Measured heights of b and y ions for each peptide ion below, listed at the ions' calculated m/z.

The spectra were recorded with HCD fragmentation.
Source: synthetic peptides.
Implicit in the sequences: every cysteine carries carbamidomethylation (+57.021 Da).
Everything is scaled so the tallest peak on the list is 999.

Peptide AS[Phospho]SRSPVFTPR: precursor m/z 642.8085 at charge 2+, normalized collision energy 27
175.12 [280] y_1+
272.17 [480] y_2+
373.22 [300] y_3+
480.27 [999] y_8++
482.18 [150] b_4+
520.29 [250] y_4+
716.41 [579] y_6+
803.44 [539] y_7+
912.40 [220] b_8+

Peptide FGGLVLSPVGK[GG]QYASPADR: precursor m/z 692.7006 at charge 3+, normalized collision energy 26
175.12 [60] y_1+
205.10 [80] b_2+
229.62 [10] y_4++
262.12 [270] b_3+
361.18 [30] y_3+
375.20 [250] b_4+
458.24 [190] y_4+
474.27 [220] b_5+
545.27 [230] y_5+
575.29 [30] y_9++
587.36 [110] b_6+
603.80 [100] y_10++
616.30 [260] y_6+
649.37 [30] b_12++
653.33 [30] y_11++
674.39 [70] b_7+
701.86 [999] y_12++
730.90 [10] b_13++
745.37 [899] y_13++
766.42 [20] b_14++
779.37 [240] y_7+
801.92 [689] y_14++
851.45 [470] y_15++
858.46 [40] b_16++
870.51 [20] b_9+
907.43 [160] y_8+
907.99 [60] y_16++
936.50 [90] y_17++
965.01 [100] y_18++
1149.56 [30] y_9+
1169.67 [20] b_11+
1206.59 [90] y_10+
1305.65 [10] y_11+
1402.71 [50] y_12+
1489.74 [20] y_13+

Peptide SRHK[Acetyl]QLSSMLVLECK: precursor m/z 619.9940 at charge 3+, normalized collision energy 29
147.11 [80] y_1+
244.14 [50] b_2+
276.16 [70] b_4++
307.14 [410] y_2+
324.67 [10] y_5++
340.19 [999] b_5++
381.20 [80] b_3+
396.73 [470] b_6++
436.19 [170] y_3+
440.24 [320] b_7++
483.76 [380] b_8++
549.27 [659] y_4+
551.30 [200] b_4+
605.82 [330] b_10++
648.34 [500] y_5+
655.36 [210] b_11++
679.36 [220] b_5+
711.90 [50] b_12++
761.42 [350] y_6+
776.42 [50] b_13++
792.45 [70] b_6+
807.92 [10] y_13++
879.48 [20] b_7+
892.46 [180] y_7+
966.51 [50] b_8+
979.50 [250] y_8+
1066.53 [300] y_9+
1097.55 [90] b_9+
1179.61 [80] y_10+
1210.64 [40] b_10+

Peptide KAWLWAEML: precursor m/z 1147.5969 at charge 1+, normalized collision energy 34
132.10 [60] y_1+
200.14 [110] b_2+
263.14 [100] y_2+
386.22 [569] b_3+
499.30 [999] b_4+
649.30 [80] y_5+
685.38 [599] b_5+
756.42 [649] b_6+
885.46 [589] b_7+
1016.50 [320] b_8+

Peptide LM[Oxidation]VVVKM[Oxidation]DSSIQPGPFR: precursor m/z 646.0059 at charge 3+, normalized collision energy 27
175.12 [20] y_1+
261.13 [140] b_2+
287.16 [140] y_5++
360.20 [100] b_3+
419.24 [20] y_3+
459.26 [70] b_4+
474.75 [20] b_8++
476.26 [80] y_4+
518.26 [20] b_9++
558.33 [30] b_5+
561.78 [50] b_10++
573.31 [999] y_5+
618.32 [10] b_11++
682.35 [40] b_12++
689.84 [60] y_12++
701.37 [220] y_6+
739.38 [80] y_13++
788.91 [90] y_14++
814.46 [50] y_7+
838.45 [290] y_15++
901.49 [30] y_8+
911.96 [20] y_16++
988.52 [20] y_9+
1103.55 [60] y_10+
1122.55 [130] b_10+
1235.64 [70] b_11+